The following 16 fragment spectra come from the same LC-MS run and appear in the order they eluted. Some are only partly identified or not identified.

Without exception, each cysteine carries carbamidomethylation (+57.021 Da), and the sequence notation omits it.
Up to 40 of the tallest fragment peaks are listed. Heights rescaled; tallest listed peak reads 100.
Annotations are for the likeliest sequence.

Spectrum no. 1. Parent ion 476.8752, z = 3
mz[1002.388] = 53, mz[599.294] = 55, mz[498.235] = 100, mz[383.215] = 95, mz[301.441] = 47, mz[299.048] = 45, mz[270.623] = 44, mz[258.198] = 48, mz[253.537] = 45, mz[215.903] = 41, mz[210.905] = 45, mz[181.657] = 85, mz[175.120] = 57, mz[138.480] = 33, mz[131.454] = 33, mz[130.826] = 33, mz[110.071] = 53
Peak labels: 175.120 [y1], 383.215 [y3], 498.235 [y4], 599.294 [y5], 110.071 [Imm-H]
Best hit: AGHTMACTTDAHR
Confidence in the match: 0.90
Molecular formula: C55H89N21O20S2
Source protein: Uncharacterized protein Rv0502 (Rv0502, P9WKT1)
Observed mass: 1427.604 Da
Residues the ladder does not order: A1-T8, A11-H12

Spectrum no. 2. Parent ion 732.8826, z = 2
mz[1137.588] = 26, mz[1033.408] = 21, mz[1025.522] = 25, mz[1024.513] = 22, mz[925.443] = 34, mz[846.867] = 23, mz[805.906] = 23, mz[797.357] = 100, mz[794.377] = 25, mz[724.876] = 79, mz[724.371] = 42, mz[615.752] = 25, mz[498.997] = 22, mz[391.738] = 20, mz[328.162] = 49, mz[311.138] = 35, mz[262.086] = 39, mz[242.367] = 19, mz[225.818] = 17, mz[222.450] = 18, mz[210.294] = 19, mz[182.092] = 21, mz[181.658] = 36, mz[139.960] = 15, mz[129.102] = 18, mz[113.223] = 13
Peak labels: 797.357 [y7], 925.443 [y8], 1024.513 [y9], 1137.588 [y10], 328.162 [b3], 182.092 [b2-18], 311.138 [b3-17], 724.371 [precursor-17^2], 1025.522 [y9 M+1]
Best hit: QAQIVKPHDSGER
Confidence in the match: 0.90
Molecular formula: C61H101N21O21
Source protein: Probable multifunctional mycocerosic acid synthase membrane-associated Mas (mas, I6Y231)
Observed mass: 1463.751 Da
Residues the ladder does not order: Q1-Q3, P7-R13

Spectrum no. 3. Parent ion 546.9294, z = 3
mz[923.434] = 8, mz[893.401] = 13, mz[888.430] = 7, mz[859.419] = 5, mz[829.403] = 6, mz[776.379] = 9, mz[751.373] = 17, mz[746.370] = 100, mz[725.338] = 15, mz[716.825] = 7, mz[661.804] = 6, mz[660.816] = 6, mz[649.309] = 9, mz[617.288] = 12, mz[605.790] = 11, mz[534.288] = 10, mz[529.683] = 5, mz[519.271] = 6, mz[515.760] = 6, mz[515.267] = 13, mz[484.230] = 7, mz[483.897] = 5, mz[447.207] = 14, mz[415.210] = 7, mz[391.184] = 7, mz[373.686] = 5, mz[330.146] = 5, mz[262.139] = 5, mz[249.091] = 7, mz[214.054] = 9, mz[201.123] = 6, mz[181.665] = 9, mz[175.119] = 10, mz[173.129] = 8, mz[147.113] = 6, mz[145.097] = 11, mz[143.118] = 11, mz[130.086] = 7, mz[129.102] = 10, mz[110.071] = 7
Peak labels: 175.119 [y1], 751.373 [y6], 888.430 [y7], 605.790 [y10^2], 660.816 [y11-18^2], 725.338 [y12-17^2], 145.097 [a2], 110.071 [Imm-H]
Best hit: TAQQHGQHGEYNLR
Confidence in the match: 0.90
Molecular formula: C68H103N25O23
Source protein: Cyclase (Rv0857, I6Y4Z9)
Observed mass: 1637.766 Da
Residues the ladder does not order: T1-Q4, H5-Q7, G9-L13

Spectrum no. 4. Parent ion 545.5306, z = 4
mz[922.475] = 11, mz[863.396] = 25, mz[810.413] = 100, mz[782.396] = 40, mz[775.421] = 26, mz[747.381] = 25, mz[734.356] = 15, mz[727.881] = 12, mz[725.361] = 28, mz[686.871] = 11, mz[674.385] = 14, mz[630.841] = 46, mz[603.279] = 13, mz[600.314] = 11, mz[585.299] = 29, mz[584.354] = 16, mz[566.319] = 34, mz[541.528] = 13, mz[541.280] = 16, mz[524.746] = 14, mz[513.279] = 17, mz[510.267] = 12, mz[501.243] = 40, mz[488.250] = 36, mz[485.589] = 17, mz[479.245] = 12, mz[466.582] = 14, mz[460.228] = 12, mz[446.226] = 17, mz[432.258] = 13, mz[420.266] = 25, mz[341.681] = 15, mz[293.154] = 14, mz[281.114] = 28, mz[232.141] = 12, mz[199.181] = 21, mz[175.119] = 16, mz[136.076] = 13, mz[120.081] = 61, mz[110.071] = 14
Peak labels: 175.119 [y1], 584.354 [y6], 420.266 [y8^2], 566.319 [y10^2], 630.841 [y11^2], 466.582 [y12^3], 727.881 [y13^2], 485.589 [y13^3], 513.279 [b5], 725.361 [b7], 460.228 [b9^2], 524.746 [b10^2], 120.081 [b2-17^2], 541.280 [precursor-17^4], 110.071 [Imm-H], 136.076 [Imm-Y], 541.528 [precursor-17^4 M+1]
Best hit: RVEAGPDGHEYEVRPVAAAR
Confidence in the match: 0.90
Molecular formula: C93H147N31O30
Source protein: Uncharacterized protein Rv1322 (Rv1322, P9WM27)
Observed mass: 2178.093 Da
Residues the ladder does not order: R1-G5, P6-D7, Y11-E12, V13-R14, P15-A19
Looks chimeric with: TRTEPPQFD [z=2] - 281.114 [y2], 488.250 [b4], 585.299 [b5], 603.279 [y5], 810.413 [b7]

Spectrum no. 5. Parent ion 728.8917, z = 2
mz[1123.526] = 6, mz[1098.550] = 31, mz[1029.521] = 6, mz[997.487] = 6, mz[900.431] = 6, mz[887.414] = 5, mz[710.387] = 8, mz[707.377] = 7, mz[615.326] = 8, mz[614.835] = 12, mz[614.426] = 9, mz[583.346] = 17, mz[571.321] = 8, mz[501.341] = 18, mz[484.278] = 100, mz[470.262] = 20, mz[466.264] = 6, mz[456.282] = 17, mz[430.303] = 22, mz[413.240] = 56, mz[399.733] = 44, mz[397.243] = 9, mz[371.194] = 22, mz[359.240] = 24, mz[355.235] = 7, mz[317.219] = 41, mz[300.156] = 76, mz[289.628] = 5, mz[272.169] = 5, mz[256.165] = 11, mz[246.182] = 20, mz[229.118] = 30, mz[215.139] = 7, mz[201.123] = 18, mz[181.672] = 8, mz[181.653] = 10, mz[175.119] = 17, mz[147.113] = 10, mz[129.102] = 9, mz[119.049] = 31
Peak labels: 175.119 [y1], 359.240 [y3], 571.321 [y5], 399.733 [y7^2], 614.835 [y11^2], 229.118 [b2], 1098.550 [b10], 710.387 [y6-17], 201.123 [a2], 300.156 [int DLA]
Best hit: VEITTDARPDLAR
Confidence in the match: 0.90
Molecular formula: C61H105N19O22
Source protein: Uncharacterized glycosyl hydrolase Rv3401 (Rv3401, P9WN13)
Observed mass: 1455.769 Da
Residues the ladder does not order: V1-E2, I3-D6, A7-R8, P9-D10, L11-A12

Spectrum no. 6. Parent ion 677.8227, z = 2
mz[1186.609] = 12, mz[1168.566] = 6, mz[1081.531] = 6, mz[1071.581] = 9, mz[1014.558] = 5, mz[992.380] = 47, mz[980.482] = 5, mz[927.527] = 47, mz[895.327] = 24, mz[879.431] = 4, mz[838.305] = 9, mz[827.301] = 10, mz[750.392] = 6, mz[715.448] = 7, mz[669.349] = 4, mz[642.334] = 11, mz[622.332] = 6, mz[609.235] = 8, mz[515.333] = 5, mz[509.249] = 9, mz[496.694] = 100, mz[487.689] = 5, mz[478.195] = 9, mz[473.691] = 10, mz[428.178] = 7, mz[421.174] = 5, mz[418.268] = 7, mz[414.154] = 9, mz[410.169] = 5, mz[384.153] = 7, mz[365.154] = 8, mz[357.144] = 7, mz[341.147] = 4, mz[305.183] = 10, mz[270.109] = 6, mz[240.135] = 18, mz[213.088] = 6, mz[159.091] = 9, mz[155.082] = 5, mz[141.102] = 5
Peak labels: 509.249 [y4], 622.332 [y5], 750.392 [y6], 879.431 [y7], 980.482 [y8], 1081.531 [y9], 1168.566 [y10], 159.091 [Imm-W]
Best hit: WSTTEQLGYNR
Confidence in the match: 0.90
Molecular formula: C59H87N17O20
Source protein: L,D-transpeptidase 2 (ldtB, I6Y9J2)
Observed mass: 1353.631 Da
Residues the ladder does not order: G8-R11
Looks chimeric with: APDGSPDTVAVIGR [z=2] - 341.147 [b4], 428.178 [b5], 515.333 [y5], 715.448 [y7], 927.527 [y9], 1014.558 [y10], 1071.581 [y11], 1186.609 [y12]

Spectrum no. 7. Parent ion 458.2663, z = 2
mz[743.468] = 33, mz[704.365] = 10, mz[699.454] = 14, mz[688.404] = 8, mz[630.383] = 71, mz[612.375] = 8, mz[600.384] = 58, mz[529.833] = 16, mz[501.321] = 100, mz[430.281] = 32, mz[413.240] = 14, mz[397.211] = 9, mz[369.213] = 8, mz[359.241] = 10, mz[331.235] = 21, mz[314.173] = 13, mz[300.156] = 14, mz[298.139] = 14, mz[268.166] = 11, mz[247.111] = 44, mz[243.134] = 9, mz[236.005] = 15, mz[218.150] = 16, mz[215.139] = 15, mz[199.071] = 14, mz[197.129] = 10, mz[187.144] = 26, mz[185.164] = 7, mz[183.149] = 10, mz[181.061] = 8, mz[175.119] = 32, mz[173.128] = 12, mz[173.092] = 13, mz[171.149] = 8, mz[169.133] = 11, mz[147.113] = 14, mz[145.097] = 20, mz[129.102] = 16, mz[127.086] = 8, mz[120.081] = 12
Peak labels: 175.119 [y1], 359.241 [y3], 430.281 [y4], 501.321 [y5], 600.384 [y6], 699.454 [y7], 199.071 [b2-18], 298.139 [b3-18], 397.211 [b4-18]
Best hit: ESVVAALAR
Confidence in the match: 0.99
Molecular formula: C39H70N12O13
Source protein: Probable aminotransferase Rv1178 (Rv1178, O50434)
Observed mass: 914.518 Da
Residues the ladder does not order: E1-S2, L7-A8

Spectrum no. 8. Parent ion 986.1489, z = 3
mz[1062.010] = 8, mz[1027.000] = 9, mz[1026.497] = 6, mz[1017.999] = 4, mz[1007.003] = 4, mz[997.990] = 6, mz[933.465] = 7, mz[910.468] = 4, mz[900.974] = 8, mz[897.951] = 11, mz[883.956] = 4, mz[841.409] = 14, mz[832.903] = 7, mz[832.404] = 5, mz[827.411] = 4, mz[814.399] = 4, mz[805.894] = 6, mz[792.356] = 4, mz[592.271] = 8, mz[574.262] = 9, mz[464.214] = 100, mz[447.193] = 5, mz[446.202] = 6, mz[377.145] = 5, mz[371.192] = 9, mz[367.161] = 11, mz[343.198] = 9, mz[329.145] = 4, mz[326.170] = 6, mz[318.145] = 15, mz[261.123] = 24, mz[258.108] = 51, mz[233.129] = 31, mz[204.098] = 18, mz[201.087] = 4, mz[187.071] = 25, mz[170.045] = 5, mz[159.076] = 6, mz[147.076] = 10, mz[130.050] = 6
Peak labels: 147.076 [y1], 204.098 [y2], 367.161 [y3], 464.214 [y4], 592.271 [y5], 792.356 [y7], 187.071 [b2], 258.108 [b3], 371.192 [b4], 1026.497 [b23^2], 130.050 [y1-17], 446.202 [y4-18], 159.076 [a2], 343.198 [a4], 201.087 [int EA], 233.129 [int PY-28], 261.123 [int PY], 318.145 [int PYG], 329.145 [int AEQ], 1027.000 [b23^2 M+1]
Best hit: GEALPAGGTTATPRPATETSGGAIAEQPYGQ
Confidence in the match: 0.90
Molecular formula: C125H198N36O47
Source protein: PspA protein (pspA, P9WHP5)
Observed mass: 2955.425 Da
Residues the ladder does not order: G1-E2, P5-A23, A25-E26

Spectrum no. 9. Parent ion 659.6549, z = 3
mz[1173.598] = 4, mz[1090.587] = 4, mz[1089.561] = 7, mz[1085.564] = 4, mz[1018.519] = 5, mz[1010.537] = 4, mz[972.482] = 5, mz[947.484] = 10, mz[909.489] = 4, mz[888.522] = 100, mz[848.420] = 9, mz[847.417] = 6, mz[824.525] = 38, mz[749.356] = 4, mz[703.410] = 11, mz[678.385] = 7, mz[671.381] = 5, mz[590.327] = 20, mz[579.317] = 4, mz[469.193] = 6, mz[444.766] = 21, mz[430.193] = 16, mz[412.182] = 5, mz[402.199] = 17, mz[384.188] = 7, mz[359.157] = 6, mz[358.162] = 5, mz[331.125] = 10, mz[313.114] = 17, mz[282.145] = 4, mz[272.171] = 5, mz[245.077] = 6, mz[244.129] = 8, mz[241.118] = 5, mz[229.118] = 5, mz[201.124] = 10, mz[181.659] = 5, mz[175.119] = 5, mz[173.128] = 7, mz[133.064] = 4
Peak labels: 175.119 [y1], 909.489 [y9], 1010.537 [y10], 1173.598 [y11], 201.124 [b2], 402.199 [b4], 384.188 [b4-18], 173.128 [a2]
Best hit: VTSNSWEYTGDGHALALR
Confidence in the match: 0.90
Molecular formula: C86H129N25O29
Source protein: Probable succinate dehydrogenase [iron-sulfur subunit] (Succinic dehydrogenase) (Rv0248c, O53670)
Observed mass: 1975.943 Da
Residues the ladder does not order: V1-T2, S3-N4, S5-E7, G10-L17
Looks chimeric with: ADSGVPIVM(ox)LTAK [z=2] - 331.125 [b4], 430.193 [b5], 579.317 [y5], 678.385 [y6], 888.522 [y8]

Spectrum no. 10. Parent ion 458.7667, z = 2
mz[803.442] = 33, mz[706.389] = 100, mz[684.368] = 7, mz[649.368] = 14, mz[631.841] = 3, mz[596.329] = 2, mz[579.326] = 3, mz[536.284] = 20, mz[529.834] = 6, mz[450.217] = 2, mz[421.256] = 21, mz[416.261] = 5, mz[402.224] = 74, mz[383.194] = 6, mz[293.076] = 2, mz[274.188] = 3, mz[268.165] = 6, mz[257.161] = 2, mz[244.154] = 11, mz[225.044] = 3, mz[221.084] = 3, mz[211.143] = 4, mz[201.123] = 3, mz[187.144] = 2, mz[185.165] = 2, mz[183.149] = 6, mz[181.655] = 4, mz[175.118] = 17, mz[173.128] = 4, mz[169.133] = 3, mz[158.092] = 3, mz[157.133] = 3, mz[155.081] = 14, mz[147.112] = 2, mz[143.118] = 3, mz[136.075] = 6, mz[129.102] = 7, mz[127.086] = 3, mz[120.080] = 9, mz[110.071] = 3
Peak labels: 175.118 [y1], 274.188 [y2], 421.256 [y3], 536.284 [y4], 649.368 [y5], 706.389 [y6], 803.442 [y7], 402.224 [y7^2], 211.143 [b2], 268.165 [b3], 158.092 [y1-17], 257.161 [y2-17], 183.149 [a2], 127.086 [int PG-28], 155.081 [int PG], 383.194 [int PGLD], 120.080 [Imm-F]
Best hit: LPGLDFVR
Confidence in the match: 0.99
Molecular formula: C43H69N11O11
Source protein: Phthiotriol/phenolphthiotriol dimycocerosates methyltransferase (Rv2952, P9WIN3)
Observed mass: 915.519 Da
Residues the ladder does not order: none

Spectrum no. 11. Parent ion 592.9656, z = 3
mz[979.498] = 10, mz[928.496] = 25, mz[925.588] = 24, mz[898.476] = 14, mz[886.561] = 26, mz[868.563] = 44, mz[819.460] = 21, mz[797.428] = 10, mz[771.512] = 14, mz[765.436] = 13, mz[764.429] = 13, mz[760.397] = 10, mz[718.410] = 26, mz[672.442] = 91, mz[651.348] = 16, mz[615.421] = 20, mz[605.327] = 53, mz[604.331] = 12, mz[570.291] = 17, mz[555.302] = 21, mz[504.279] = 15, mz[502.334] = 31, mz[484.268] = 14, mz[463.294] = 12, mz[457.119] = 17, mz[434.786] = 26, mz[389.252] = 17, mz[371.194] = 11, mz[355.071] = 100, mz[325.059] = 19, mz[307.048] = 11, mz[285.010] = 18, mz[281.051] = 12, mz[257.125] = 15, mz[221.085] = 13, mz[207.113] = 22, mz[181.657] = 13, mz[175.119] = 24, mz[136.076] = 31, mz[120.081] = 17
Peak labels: 175.119 [y1], 504.279 [y4], 605.327 [y5], 718.410 [y6], 819.460 [y7], 979.498 [y8], 570.291 [b6]
Best hit: QADIAALDCTLTTVER
Confidence in the match: 0.90
Molecular formula: C73H125N21O28S
Source protein: Peptide chain release factor 2 (prfB, P9WHG1)
Observed mass: 1775.875 Da
Residues the ladder does not order: Q1-A6, L7-D8, T13-E15
Looks chimeric with: MQDNWGFTELAAHTR [z=3] - 484.268 [y4], 555.302 [y5], 797.428 [y7], 898.476 [y8]

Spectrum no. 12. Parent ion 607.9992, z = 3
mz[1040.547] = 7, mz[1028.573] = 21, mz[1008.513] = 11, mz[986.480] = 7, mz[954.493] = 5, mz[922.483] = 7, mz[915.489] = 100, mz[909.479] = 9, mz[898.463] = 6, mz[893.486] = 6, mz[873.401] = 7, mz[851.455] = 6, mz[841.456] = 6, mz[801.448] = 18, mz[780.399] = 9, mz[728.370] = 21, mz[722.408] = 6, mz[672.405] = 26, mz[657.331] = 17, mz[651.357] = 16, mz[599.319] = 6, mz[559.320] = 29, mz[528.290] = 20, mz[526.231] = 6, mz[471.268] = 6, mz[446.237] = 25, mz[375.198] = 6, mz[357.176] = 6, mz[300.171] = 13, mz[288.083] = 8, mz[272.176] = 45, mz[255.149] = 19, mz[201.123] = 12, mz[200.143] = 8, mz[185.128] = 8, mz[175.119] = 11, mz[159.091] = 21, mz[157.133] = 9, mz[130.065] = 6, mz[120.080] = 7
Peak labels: 175.119 [y1], 471.268 [y4], 528.290 [y5], 657.331 [y6], 728.370 [y7], 841.456 [y8], 1040.547 [y11], 185.128 [b2], 157.133 [a2]
Best hit: LAALADQVGAALAEGPAQR
Confidence in the match: 0.90
Molecular formula: C78H132N24O26
Source protein: UDP-N-acetylmuramoyl-L-alanyl-D-glutamate--2,6-diaminopimelate ligase (murE, P9WJL3)
Observed mass: 1820.976 Da
Residues the ladder does not order: L1-A2, A3-V8, G9-A11, P16-Q18
Looks chimeric with: WLNELIAAER [z=2] - 300.171 [b2], 375.198 [y3], 446.237 [y4], 559.320 [y5], 672.405 [y6], 801.448 [y7], 915.489 [y8], 1028.573 [y9]

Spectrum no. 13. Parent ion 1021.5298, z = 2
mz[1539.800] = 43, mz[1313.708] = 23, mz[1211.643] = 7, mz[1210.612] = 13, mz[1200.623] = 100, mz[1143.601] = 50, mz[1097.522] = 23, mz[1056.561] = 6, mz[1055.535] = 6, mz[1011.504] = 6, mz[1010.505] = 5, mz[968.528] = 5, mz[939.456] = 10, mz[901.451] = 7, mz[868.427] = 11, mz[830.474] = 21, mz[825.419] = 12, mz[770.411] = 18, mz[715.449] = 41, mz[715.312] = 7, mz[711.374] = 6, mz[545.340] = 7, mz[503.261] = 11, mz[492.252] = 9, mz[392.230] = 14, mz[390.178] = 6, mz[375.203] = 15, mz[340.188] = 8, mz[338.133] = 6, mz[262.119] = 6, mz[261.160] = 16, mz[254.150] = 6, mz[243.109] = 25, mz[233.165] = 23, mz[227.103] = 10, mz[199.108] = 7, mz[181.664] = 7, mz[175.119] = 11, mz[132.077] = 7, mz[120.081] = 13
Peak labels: 175.119 [y1], 545.340 [y5], 715.449 [y7], 830.474 [y8], 1143.601 [y11], 1200.623 [y12], 1313.708 [y13], 1539.800 [y15], 770.411 [y15^2], 261.160 [b2], 375.203 [b3], 503.261 [b4], 825.419 [b7-17], 233.165 [a2], 199.108 [int PT], 227.103 [int PE], 243.109 [int NQ], 262.119 [int FN], 340.188 [int PEL], 390.178 [int FNQ], 120.081 [Imm-F]
Best hit: LFNQPELGPTDDGLGLTVR
Confidence in the match: 0.99
Molecular formula: C90H144N24O30
Source protein: Nitrate reductase alpha subunit (narG, P9WJQ3)
Observed mass: 2041.045 Da
Residues the ladder does not order: L1-F2, P5-E6, P9-D11, G13-L14, G15-V18

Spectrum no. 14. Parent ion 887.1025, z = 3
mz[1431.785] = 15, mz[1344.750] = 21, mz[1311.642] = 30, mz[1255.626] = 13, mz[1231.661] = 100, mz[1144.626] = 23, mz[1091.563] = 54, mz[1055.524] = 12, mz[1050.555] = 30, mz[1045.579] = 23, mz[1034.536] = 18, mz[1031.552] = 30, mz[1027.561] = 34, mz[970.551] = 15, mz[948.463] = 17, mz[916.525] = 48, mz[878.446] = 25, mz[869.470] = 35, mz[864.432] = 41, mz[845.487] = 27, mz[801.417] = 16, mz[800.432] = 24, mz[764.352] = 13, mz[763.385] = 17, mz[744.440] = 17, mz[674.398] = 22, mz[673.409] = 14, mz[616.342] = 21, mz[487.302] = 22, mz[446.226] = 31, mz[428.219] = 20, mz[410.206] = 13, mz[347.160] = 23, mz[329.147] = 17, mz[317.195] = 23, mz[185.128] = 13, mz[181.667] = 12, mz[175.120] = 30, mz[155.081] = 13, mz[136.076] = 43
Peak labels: 175.120 [y1], 317.195 [y3], 487.302 [y5], 616.342 [y6], 763.385 [y7], 864.432 [y8], 1034.536 [y10], 1091.563 [y11], 1311.642 [y13], 185.128 [b2], 948.463 [b9], 800.432 [y8-64], 1027.561 [y11-64], 801.417 [b8-18], 136.076 [Imm-Y]
Best hit: ALYDATLAELESAGYGGLTM(ox)EGIAAR
Confidence in the match: 0.90
Molecular formula: C115H183N29O41S
Source protein: Probable transcriptional regulatory protein (Rv1167c, O50423)
Observed mass: 2658.286 Da
Residues the ladder does not order: A1-L2, Y3-E9, L10-A13, G14-Y15, G17-L18, G22-I23

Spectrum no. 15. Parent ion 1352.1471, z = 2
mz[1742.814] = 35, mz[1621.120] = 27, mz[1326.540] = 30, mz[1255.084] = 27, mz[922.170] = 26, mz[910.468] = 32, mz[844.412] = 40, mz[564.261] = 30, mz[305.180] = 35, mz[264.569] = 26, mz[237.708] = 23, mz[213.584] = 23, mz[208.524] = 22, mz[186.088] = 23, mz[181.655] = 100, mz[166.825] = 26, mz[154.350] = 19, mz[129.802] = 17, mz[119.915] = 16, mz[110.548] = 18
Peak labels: 305.180 [y3], 910.468 [y8], 1742.814 [y16], 186.088 [b2], 844.412 [b8-18]
Best hit: GQLTEYGLVPEEFGGDTMFVDISAK
Confidence in the match: 0.60
Next best: something else (0.40)
Observed mass: 2702.280 Da

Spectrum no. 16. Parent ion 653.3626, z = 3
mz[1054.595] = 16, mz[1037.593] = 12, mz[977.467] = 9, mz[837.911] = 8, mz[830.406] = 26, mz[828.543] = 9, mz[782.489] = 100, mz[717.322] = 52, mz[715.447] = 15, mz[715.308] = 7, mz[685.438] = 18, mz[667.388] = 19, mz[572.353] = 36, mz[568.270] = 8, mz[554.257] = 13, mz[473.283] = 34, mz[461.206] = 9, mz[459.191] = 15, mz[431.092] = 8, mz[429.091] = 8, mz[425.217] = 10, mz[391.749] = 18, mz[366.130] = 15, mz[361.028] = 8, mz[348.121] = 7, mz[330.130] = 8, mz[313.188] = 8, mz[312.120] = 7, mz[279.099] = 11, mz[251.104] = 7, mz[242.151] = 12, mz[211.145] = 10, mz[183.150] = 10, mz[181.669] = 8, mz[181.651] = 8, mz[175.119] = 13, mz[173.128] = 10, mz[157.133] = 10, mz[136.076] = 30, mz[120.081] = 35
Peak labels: 175.119 [y1], 473.283 [y4], 572.353 [y5], 685.438 [y6], 782.489 [y7], 391.749 [y7^2], 1054.595 [y10], 279.099 [b2], 366.130 [b3], 348.121 [b3-18], 461.206 [b4-18], 251.104 [a2], 183.150 [int PL-28], 211.145 [int PL], 242.151 [int LQ], 313.188 [int LQA], 136.076 [Imm-Y]
Best hit: YDSLLQALGNTPLVGLQR
Confidence in the match: 0.90
Molecular formula: C87H144N24O27
Source protein: O-phosphoserine sulfhydrylase (cysM, P9WP53)
Observed mass: 1957.066 Da
Residues the ladder does not order: Y1-D2, L4-L8, G9-T11, G15-Q17

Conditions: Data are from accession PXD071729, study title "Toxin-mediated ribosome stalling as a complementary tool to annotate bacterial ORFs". The sample was sourced from Mycobacterium tuberculosis H37Rv. Digested with trypsin. Analysis was carried out on Orbitrap Eclipse.